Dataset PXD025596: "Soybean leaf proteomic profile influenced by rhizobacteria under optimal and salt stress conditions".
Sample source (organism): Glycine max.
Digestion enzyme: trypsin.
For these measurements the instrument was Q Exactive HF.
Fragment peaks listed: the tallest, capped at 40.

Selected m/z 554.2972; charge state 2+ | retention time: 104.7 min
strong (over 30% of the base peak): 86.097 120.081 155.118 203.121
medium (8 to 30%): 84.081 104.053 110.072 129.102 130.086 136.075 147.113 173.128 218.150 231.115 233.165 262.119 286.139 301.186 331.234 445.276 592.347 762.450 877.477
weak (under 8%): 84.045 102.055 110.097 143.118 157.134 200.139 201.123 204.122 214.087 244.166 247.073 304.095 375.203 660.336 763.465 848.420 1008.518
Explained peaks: 147.113 -> y1, 218.150 -> y2, 331.234 -> y3, 445.276 -> y4, 592.347 -> y5, 762.450 -> y7, 877.477 -> y8, 1008.518 -> y9, 231.115 -> b2, 129.102 -> y1-H2O, 130.086 -> y1-NH3, 200.139 -> y2-H2O, 201.123 -> y2-NH3, 203.121 -> a2, 247.073 -> int(MD), 262.119 -> int(FN), 286.139 -> int(DGL), 304.095 -> int(MDG), 375.203 -> int(LFN), 84.081 -> immonium K-NH3, 86.097 -> immonium L/I, 104.053 -> immonium M, 120.081 -> immonium F
First choice: VMDGLFNLAK
Reliability: 99%
Explained intensity: 69% | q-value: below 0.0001 | Neutral mass: 1106.580 Da | Order taken from the database: G4-L5